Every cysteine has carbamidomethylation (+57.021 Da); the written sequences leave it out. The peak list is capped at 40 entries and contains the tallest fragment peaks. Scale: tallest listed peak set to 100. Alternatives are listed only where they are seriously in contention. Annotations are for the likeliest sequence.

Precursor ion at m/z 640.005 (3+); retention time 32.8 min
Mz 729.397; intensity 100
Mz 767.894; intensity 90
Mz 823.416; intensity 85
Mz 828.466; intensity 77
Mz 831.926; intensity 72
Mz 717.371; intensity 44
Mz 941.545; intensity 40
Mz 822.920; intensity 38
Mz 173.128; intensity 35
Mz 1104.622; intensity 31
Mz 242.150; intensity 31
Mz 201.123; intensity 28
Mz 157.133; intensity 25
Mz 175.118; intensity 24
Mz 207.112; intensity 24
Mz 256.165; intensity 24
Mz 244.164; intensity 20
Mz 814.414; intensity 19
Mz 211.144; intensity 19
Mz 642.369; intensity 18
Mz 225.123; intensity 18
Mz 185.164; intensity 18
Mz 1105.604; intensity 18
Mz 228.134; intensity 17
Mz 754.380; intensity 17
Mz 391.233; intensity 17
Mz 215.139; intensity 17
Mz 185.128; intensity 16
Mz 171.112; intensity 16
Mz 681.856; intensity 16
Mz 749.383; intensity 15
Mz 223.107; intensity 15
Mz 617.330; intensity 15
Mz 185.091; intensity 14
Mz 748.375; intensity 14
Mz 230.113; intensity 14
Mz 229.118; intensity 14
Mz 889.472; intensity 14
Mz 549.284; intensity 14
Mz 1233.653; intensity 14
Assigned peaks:
m/z 244.164: y2
m/z 642.369: y5
m/z 729.397: y6
m/z 828.466: y7
m/z 941.545: y8
m/z 1104.622: y9
m/z 1233.653: y10
m/z 617.330: y10^2
m/z 681.856: y11^2
m/z 717.371: y12^2
m/z 767.894: y13^2
m/z 831.926: y14^2
m/z 256.165: b3
m/z 822.920: y14-H2O^2
m/z 823.416: y14-NH3^2
m/z 157.133: int(AI-CO)
m/z 185.128: int(AI)
m/z 230.113: int(QT)
m/z 242.150: int(IQ)
Plausible peptides:
- AAIQTAEEYLVSQNRPK (99%)
PTMs: none; Bond coverage: 11 of 16; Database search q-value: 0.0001; Residues the ladder does not order: A1-I3, Q13-R15, P16-K17

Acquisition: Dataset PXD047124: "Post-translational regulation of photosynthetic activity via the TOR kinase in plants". This sample is of Nicotiana benthamiana origin. Experimental condition: material: leaf; treatment: biotin labelling; time: 2 h; extract: streptavidin enrichment of biotinylated proteins. For digestion, trypsin was used. Instrument and fragmentation method: Q Exactive, HCD.